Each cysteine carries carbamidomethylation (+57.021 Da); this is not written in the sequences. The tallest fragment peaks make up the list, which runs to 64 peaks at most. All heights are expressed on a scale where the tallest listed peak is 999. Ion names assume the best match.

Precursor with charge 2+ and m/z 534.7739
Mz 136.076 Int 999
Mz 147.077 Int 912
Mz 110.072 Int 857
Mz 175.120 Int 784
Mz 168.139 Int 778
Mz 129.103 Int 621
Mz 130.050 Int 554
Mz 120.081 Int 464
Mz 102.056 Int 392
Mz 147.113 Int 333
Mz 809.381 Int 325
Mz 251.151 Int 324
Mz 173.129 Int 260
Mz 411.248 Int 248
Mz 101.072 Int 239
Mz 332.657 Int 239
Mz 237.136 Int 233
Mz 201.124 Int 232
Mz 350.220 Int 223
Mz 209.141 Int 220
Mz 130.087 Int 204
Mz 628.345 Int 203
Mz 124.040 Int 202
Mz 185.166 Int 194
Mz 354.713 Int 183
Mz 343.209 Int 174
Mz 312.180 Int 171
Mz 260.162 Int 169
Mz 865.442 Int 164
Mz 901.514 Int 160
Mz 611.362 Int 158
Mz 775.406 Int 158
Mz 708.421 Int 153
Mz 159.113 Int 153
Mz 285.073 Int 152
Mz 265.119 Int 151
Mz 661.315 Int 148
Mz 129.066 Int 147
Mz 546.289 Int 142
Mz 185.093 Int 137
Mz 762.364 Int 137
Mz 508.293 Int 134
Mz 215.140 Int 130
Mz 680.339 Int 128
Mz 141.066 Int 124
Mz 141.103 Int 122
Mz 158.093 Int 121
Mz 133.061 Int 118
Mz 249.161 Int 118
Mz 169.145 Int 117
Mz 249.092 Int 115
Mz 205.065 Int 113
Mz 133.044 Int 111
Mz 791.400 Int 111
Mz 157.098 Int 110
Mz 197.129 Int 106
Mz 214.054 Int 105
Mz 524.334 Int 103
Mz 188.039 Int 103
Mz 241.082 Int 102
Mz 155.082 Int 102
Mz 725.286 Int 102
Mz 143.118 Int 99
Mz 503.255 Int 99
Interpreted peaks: {"101.072": "immonium Q", "102.056": "immonium E", "110.072": "immonium H", "129.066": "y1-H2O", "130.050": "y1-NH3", "147.077": "y1", "251.151": "b2", "260.162": "y2", "350.220": "b3", "680.339": "b6", "809.381": "b7"}
Candidate peptides:
1. IHVSDQELQ (confidence 0.98)
PTMs: none | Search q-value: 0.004 | Taxon: Homo sapiens | Specificity: one end was not made by the enzyme

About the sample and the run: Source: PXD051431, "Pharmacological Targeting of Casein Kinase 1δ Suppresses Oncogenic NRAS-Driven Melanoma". Sample source (organism): Homo sapiens. Sample conditions: strain: SK-MEL-103; material: cells; treatment: bait: FLAG-S-NRAS Q61R; extract: tandem affinity purification (anti-FLAG then S-protein). Proteins were digested with trypsin. Data were collected with HCD fragmentation on Q Exactive.